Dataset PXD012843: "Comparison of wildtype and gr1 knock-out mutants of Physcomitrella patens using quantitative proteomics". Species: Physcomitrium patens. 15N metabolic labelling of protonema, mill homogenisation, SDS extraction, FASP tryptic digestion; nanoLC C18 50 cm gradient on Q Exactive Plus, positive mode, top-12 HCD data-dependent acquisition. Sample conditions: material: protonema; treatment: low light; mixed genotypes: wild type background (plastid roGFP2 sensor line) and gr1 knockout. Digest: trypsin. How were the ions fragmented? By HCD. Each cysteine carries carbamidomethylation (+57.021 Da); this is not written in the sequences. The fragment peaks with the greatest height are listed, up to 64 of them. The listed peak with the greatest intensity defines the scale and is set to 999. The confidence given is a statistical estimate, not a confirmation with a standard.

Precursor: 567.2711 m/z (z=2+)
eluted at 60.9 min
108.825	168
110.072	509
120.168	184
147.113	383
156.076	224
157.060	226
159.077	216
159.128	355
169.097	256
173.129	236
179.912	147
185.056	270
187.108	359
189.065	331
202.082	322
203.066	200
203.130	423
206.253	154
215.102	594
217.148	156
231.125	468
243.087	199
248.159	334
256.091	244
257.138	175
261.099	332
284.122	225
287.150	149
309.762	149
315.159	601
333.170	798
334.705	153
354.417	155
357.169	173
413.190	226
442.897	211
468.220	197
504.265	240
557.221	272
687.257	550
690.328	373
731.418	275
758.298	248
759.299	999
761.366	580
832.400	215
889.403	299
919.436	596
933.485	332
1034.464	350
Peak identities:
- 147.113: y1 +K
- 504.265: y4 +DLE
- 690.328: y6 +AD
- 761.366: y7 +A
- 832.400: y8 +A
- 919.436: y9 +S
- 1034.464: y10 +D
- 215.102: b2 +VD
- 284.122: b3-H2O
- 187.108: a2
Best candidate: VDSAAADDLEK [0.99]
Modified residues: none; Calculated monoisotopic mass: 1132.5248 Da; Precursor error: +2.5 ppm; Species: Physcomitrium patens; Stretches of unproven order: A6-D7, D8-E10